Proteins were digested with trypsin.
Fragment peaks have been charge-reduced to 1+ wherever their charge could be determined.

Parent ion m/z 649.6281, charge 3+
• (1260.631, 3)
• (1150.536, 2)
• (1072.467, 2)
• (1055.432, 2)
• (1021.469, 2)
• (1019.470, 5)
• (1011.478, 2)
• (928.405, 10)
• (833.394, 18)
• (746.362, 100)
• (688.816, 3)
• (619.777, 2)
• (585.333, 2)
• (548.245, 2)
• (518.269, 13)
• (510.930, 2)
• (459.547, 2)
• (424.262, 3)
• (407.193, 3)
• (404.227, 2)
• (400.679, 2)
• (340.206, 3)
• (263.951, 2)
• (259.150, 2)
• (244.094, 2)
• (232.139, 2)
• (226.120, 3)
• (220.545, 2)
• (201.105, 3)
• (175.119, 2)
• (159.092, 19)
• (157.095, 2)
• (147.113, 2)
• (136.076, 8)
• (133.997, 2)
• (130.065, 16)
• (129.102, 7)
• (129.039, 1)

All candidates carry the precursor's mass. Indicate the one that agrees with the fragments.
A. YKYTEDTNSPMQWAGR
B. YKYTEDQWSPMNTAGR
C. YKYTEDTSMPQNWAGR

B, sequence YKYTEDQWSPMNTAGR. b and y ions that find a matching peak: 3 for A, 9 for B and 3 for C.

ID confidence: 0.99
What each peak is: immonium Y 136.076 | immonium W 159.092 | y1 175.119 | y2 232.139 | internal DQ 244.094 | b6^2+ 400.679 | y4 404.227 | y5 518.269 | y7 746.362 | y8 833.394 | b7 928.405 | y9 1019.470